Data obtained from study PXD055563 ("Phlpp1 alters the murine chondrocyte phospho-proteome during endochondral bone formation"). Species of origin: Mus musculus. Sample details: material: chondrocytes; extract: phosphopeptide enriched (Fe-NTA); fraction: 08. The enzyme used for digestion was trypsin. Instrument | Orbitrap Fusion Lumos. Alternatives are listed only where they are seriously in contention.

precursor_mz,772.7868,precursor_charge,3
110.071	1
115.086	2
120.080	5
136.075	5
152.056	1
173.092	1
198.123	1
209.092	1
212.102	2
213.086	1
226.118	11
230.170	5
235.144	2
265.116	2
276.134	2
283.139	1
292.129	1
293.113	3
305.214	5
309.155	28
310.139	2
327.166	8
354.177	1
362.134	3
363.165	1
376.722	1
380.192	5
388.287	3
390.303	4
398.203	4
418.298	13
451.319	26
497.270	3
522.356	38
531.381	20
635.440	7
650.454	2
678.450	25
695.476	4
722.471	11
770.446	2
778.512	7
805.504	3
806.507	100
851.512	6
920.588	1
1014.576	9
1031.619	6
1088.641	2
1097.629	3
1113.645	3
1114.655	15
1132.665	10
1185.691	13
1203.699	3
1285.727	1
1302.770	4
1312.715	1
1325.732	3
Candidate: [TMTpro]-ILFQPQTAVYESLAK[TMTpro] (confidence 99%)
Explained intensity: 88%
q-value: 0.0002
Protein match: SEC24 homolog D, COPII coat complex component (Sec24d, Q6NXL1)
Residues: 609-623
Protein's organism: Mus musculus
Order not fixed by the main ion series: P5-Q6
Assigned peaks: 120.080 imm F, 136.075 imm Y, 173.092 TA internal, 198.123 QP-CO internal, 226.118 QP internal, 265.116 YE-CO internal, 276.134 FQ internal, 293.113 YE internal, 305.214 whole tag, 309.155 PQT-H2O internal, 327.166 PQT internal, 354.177 QPQ internal, 390.303 a1, 398.203 PQTA internal, 418.298 b1, 451.319 y1, 497.270 PQTAV internal, 522.356 y2, 531.381 b2, 635.440 y3, 650.454 a3, 678.450 b3, 722.471 y4, 778.512 a4, 806.507 b4, 851.512 y5, 1014.576 y6, 1031.619 b6, 1113.645 y7, 1114.655 b7-H2O, 1132.665 b7, 1185.691 b8-H2O, 1203.699 b8, 1285.727 y9, 1302.770 b9